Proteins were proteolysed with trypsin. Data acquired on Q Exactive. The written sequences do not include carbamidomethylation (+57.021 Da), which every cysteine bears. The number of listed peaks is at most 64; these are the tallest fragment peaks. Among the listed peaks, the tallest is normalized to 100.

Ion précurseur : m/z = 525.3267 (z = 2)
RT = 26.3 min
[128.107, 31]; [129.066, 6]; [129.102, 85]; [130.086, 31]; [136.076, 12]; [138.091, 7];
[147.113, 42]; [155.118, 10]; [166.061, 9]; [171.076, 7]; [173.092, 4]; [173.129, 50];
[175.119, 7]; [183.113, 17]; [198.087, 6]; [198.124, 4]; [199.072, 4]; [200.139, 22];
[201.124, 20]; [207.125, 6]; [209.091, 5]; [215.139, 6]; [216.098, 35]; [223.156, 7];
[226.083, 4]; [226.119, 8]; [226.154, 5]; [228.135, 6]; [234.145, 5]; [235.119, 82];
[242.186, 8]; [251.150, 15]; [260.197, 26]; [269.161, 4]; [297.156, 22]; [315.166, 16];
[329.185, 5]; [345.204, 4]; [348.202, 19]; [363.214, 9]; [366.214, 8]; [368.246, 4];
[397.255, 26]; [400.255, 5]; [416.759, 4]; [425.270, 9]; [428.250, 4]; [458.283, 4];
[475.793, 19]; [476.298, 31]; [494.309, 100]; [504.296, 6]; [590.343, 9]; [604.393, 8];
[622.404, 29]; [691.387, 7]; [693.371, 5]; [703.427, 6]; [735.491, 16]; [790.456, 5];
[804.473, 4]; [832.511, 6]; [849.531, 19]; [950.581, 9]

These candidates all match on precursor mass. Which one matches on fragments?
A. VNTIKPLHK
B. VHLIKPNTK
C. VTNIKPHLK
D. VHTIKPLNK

Pick C, VTNIKPHLK. Ion matches (b and y): 10 for A, 3 for B, 15 for C and 3 for D.

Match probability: 99%
Annotated peaks: y4 at 494.309, y1-H2O at 129.102, int. PH at 235.119, a2 at 173.129, y1 at 147.113, int. TN at 216.098, y1-NH3 at 130.086, y4-H2O at 476.298, y5 at 622.404, y3 at 397.255, y2 at 260.197, int. NI-CO at 200.139, b3-H2O at 297.156, b2 at 201.124, y7 at 849.531, int. PHL at 348.202, y8 2+ at 475.793, b2-H2O at 183.113, y6 at 735.491, b3 at 315.166, int. HL at 251.150, y8 at 950.581, y7 2+ at 425.270, int. KPH at 363.214, y2-H2O at 242.186, int. HL-CO at 223.156, int. TN-H2O at 198.087, y7-NH3 at 832.511, int. NI at 228.135, int. PH-CO at 207.125, a4 at 400.255, b7 at 790.456, int. KP at 226.154, y7-NH3 2+ at 416.759, b4 at 428.250, y6 2+ at 368.246